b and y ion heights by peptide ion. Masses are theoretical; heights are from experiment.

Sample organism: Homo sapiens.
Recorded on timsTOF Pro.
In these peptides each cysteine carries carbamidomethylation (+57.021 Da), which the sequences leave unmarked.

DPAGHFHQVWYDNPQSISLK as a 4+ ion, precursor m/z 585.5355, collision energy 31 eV
(260.197,954) y2
(284.124,999) b3
(547.345,851) y5
(625.273,409) b6
(675.404,636) y6
(727.318,965) b12^2
(762.332,829) b7
(772.456,999) y7
(989.459,102) b9
(1453.628,102) b12

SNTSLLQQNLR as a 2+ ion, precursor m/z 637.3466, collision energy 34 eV
(288.203,705) y2
(303.130,468) b3
(402.246,680) y3
(530.305,493) y4
(658.363,537) y5
(771.447,999) y6
(872.447,450) b8
(884.531,818) y7
(971.563,387) y8
(1072.611,212) y9

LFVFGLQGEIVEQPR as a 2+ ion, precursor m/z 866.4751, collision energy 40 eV
(400.230,999) y3
(529.273,932) y4
(677.402,233) b6
(927.489,833) y8
(1168.632,877) y10

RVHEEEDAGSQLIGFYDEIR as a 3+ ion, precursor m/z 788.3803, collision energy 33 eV
(483.717,491) b8^2
(512.228,454) b9^2
(522.278,630) b4
(532.273,144) y4
(555.744,657) b10^2
(619.773,887) b11^2
(651.321,566) b5
(676.315,999) b12^2
(695.336,465) y5
(732.857,374) b13^2
(761.368,529) b14^2
(780.363,203) b6
(792.389,636) y14^2
(834.902,411) b15^2
(842.404,401) y6
(895.390,347) b7
(899.426,775) y7
(921.431,251) y16^2
(966.428,219) b8
(1012.510,385) y8
(1023.449,379) b9
(1110.481,289) b10
(1125.594,160) y9
(1238.540,353) b11
(1351.624,337) b12

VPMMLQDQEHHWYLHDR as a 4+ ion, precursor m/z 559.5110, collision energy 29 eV
(197.128,742) b2
(290.146,709) y2
(427.205,716) y3
(445.219,695) y6^2
(459.209,945) b4
(513.749,756) y7^2
(540.289,682) y4
(572.294,837) b5
(582.278,999) y8^2
(646.800,749) y9^2
(703.352,500) y5
(710.829,446) y10^2
(768.342,533) y11^2
(832.372,857) y12^2
(888.914,580) y13^2
(889.432,547) y6
(954.434,742) y14^2
(1019.954,722) y15^2
(1026.490,830) y7

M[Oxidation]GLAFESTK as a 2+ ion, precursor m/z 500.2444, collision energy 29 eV
(318.148,71) b3
(464.235,582) y4
(611.304,999) y5
(665.296,401) b6
(682.341,865) y6
(795.425,511) y7

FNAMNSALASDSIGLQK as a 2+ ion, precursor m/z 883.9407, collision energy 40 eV
(262.119,999) b2
(333.156,969) b3
(558.361,218) y5
(645.393,99) y6
(847.452,999) y8
(918.489,425) y9
(1031.573,623) y10

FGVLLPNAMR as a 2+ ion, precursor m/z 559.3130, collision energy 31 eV
(304.166,334) b3
(377.197,244) y3
(417.250,187) b4
(530.334,197) b5
(588.292,999) y5
(701.376,490) y6
(814.460,347) y7
(913.529,272) y8
(943.507,284) b9
(970.550,281) y9

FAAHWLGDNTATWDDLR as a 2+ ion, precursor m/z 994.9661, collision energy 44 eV
(403.230,209) y3
(427.209,961) b4
(518.257,999) y4
(613.288,542) b5
(726.372,95) b6
(805.384,619) y6
(876.421,428) y7
(1113.511,457) b10
(1206.539,476) y10
(1263.560,485) y11
(1562.723,342) y13